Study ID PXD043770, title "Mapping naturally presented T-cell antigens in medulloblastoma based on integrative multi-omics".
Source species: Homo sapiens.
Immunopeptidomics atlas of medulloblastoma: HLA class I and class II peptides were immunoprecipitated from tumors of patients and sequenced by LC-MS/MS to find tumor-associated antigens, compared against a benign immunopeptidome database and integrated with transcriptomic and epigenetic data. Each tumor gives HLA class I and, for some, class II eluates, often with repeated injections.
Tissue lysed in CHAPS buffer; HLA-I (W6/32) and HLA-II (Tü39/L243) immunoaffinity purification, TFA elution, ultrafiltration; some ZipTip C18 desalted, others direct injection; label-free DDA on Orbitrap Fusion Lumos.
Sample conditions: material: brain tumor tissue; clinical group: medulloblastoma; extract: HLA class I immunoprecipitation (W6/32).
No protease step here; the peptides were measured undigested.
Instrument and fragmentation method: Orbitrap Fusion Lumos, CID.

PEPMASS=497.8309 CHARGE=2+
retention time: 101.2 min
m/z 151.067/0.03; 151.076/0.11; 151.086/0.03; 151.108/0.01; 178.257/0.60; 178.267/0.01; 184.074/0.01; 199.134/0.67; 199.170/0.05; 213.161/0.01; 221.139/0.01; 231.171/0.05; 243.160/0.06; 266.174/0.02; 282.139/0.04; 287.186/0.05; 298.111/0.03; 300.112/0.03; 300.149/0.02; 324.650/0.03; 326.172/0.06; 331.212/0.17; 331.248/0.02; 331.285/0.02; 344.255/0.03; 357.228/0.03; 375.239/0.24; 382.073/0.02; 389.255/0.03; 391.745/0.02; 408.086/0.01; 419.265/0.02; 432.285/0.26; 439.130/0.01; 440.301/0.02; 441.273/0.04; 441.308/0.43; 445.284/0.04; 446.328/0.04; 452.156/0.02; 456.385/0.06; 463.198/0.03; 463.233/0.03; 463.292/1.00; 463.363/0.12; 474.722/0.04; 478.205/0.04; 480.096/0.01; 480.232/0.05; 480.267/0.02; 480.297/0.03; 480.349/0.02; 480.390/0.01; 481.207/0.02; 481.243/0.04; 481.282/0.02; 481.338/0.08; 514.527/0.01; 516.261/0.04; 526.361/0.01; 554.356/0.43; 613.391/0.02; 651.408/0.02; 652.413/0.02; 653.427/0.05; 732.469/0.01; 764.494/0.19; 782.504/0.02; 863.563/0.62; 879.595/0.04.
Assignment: VILDLPLVI (high, 99%)
PTMs: none
Theoretical neutral mass: 993.6474 Da
Precursor error: -0.2 ppm
Matched intensity: 29%
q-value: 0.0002
Measured neutral mass: 993.647 Da
Ion assignments:
231.171  y2
344.255  y3
441.308  y4
782.504  y7
213.161  b2
441.273  b4
554.356  b5
651.408  b6
764.494  b7
863.563  b8
526.361  a5
326.172  internal DLP